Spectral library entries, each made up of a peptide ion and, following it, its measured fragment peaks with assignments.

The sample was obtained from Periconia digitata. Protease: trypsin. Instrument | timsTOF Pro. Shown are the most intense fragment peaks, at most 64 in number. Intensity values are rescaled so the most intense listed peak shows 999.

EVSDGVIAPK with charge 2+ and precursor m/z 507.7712
161.293	18	?
221.049	17	?
244.161	59	y2
260.083	13	int SDG
295.137	17	?
298.140	18	b3-H2O
310.783	17	?
313.143	24	?
315.197	85	y3
341.139	29	?
341.230	28	?
349.148	16	?
359.124	21	?
399.155	15	?
402.208	11	?
424.229	18	?
428.265	54	?
429.282	27	?
429.840	13	?
430.189	29	?
454.735	16	?
456.240	13	?
459.163	19	?
462.692	20	?
470.187	93	b5-H2O
472.234	50	?
474.281	16	?
476.273	13	?
498.228	36	?
515.282	17	?
523.247	27	?
541.259	30	?
543.280	59	?
550.261	16	?
559.265	14	?
570.254	57	?
578.280	16	?
584.377	166	y6
601.344	21	?
603.304	13	?
640.322	36	?
654.336	15	?
677.389	16	?
681.389	28	y7-H2O
682.334	42	b7-H2O
695.343	13	?
698.392	19	?
699.397	325	y7
728.397	12	?
739.342	14	?
767.354	21	?
768.422	39	y8-H2O
769.415	57	y8-NH3
780.387	44	?
786.433	999	y8
786.575	12	?
796.411	14	?
831.353	13	?
834.431	11	?
846.444	22	?
886.531	12	?
896.475	20	?
901.399	14	?
1053.472	19	?
Est. probability: 99%